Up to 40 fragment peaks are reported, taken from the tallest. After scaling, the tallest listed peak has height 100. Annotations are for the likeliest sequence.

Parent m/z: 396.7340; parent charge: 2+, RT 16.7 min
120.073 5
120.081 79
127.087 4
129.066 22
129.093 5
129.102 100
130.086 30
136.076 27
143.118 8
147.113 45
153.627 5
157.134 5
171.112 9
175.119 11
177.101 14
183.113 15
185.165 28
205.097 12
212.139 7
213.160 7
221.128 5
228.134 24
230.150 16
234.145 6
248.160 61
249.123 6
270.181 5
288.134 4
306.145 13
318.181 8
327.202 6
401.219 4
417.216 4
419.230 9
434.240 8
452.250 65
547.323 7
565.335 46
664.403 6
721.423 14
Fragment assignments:
147.113	y1 +K
248.160	y2 +T
452.250	y4 +GF
565.335	y5 +I
664.403	y6 +V
721.423	y7 +G
129.066	b2 +AG
228.134	b3 +V
129.102	y1-H2O
130.086	y1-NH3
230.150	y2-H2O
434.240	y4-H2O
547.323	y5-H2O
143.118	int(IG-CO)
171.112	int(IG)
177.101	int(GF-CO)
185.165	int(VI-CO)
205.097	int(GF)
213.160	int(VI)
221.128	int(FT-CO)
249.123	int(FT)
270.181	int(GVI)
288.134	int(GFT-H2O)
306.145	int(GFT)
318.181	int(IGF)
327.202	int(GVIG)
419.230	int(IGFT)
120.081	imm F
Proposed peptide: AGVIGFTK (about even, 60%); else AGVLGFTK (less likely, 35%)
Measured neutral mass: 791.453 Da

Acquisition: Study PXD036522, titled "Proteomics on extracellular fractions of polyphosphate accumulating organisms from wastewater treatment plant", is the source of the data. Freeze-dried biomass EPS extracted in 0.1 M NaOH at 80 °C, dialysed; bead beating in B-PER/TEAB, acetone precipitation, DTT/IAA, trypsin, Oasis HLB cleanup; label-free DDA shotgun proteomics on EASY nLC 1200 with Q Exactive Plus. The sample: organism: polyphosphate accumulating organism enrichment (Ca. Accumulibacter, Dechloromonas); material: extracellular polymeric substances of enrichment biomass; treatment: 13C-acetate labelling; medium: mineral medium with acetate and yeast extract; setting: anaerobic-aerobic sequencing batch reactor, end of aerobic phase; extract: alkaline EPS extraction (0.1 M NaOH, 80 °C). Cleavage enzyme: trypsin. Fragmented by HCD.